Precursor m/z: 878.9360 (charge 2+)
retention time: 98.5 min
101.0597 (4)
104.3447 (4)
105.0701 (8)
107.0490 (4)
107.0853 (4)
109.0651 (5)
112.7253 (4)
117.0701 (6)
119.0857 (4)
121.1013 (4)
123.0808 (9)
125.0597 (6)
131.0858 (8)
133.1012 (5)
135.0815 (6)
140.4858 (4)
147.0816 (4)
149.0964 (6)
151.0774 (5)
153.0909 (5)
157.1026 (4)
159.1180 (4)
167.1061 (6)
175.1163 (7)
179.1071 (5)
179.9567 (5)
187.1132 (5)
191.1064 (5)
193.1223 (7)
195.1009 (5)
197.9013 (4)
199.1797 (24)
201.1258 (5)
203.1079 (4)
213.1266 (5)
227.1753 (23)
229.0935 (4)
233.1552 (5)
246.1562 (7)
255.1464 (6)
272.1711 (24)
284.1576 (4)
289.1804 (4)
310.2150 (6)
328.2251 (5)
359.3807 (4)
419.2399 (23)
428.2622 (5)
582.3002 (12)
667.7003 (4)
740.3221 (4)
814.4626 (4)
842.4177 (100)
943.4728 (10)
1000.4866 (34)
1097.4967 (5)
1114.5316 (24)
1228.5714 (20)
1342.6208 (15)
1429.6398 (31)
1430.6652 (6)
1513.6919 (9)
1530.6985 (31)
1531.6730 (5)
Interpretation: ILTSNNNGTPYYFPR, 99%
PTMs: none
Molecular formula: C80H117N21O24
Precursor error: -0.3 ppm
Bond coverage: 12 of 14
Protein match: Small ribosomal subunit protein mS42 (RSM26, P47141)
Taxon: Saccharomyces cerevisiae
Peptide ends: one end was not made by the enzyme
Fragment ions: 842.42 [y6] | 1000.49 [y8] | 1530.70 [y13] | 1429.64 [y12] | 1114.53 [y9] | 272.17 [y2] | 199.18 [a2] | 419.24 [y3] | 227.18 [b2] | 1228.57 [y10] | 1342.62 [y11] | 582.30 [y4] | 943.47 [y7] | 175.12 [y1] | 310.22 [b3-H2O] | 255.15 [y2-NH3] | 1097.50 [y9-NH3] | 328.23 [b3] | 229.09 [NN internal]

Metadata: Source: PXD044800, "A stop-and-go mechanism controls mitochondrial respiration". The sample comes from Saccharomyces cerevisiae. The sample: material: mitochondria. Digestion: trypsin. The spectra were recorded on Orbitrap Exploris 480.